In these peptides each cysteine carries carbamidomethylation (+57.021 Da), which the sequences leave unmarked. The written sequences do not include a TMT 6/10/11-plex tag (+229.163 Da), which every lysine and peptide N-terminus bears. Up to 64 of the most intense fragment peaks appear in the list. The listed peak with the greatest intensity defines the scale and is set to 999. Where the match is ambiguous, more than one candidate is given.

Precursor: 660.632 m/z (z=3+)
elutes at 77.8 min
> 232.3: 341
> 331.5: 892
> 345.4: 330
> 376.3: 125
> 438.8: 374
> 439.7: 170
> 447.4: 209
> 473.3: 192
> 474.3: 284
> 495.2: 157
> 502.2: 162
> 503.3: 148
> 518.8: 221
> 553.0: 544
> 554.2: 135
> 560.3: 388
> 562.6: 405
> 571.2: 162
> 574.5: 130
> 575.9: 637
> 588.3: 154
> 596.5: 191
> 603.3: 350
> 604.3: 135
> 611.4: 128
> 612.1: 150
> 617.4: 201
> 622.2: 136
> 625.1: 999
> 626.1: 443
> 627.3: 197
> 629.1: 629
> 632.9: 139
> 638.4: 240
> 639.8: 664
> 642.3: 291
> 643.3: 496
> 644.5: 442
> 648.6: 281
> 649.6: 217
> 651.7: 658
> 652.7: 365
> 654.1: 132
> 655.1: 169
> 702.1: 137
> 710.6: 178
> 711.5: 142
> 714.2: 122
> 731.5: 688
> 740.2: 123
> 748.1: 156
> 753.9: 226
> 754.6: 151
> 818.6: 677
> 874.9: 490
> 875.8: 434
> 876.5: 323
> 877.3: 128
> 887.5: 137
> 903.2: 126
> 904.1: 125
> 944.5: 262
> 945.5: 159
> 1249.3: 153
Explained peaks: {"232.3": "y2 +GR", "345.4": "y3 +L", "474.3": "y4 +E", "603.3": "y5 +E", "731.5": "y6 +Q", "887.5": "y8 +GV", "944.5": "y9 +G", "553.0": "y10 2+ +C", "876.5": "b7", "518.8": "b8 2+ +C", "575.9": "b10 2+ +GG", "753.9": "b13 2+ +VQE", "818.6": "b14 2+ +E", "874.9": "b15 2+ +L", "588.3": "b4 or y11 2+", "655.1": "precursor-H2O 3+", "604.3": "y5 isotope", "945.5": "y9 isotope"}
Rank 1: GDEGCGACGGVQEELGR (secure)
Mods: only the fixed ones
Formula: C74[13C]4H127N24[15N]O31S2
Matched intensity: 33%
Protein's organism: Mus musculus
Measured neutral mass: 1978.874 Da

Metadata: Derived from Mus musculus. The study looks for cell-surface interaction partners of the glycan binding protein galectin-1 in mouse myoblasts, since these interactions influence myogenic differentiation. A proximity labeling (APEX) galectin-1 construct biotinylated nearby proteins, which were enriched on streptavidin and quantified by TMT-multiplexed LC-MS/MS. Recorded for this sample: strain: C2C12; material: myoblast cells; treatment: APEX-galectin-1 proximity labeling; extract: streptavidin enrichment of biotinylated proteins. Digestion was done with trypsin. The instrument was Orbitrap Fusion, and the fragmentation method was CID. Expect fragment mass errors of up to 0.5 m/z.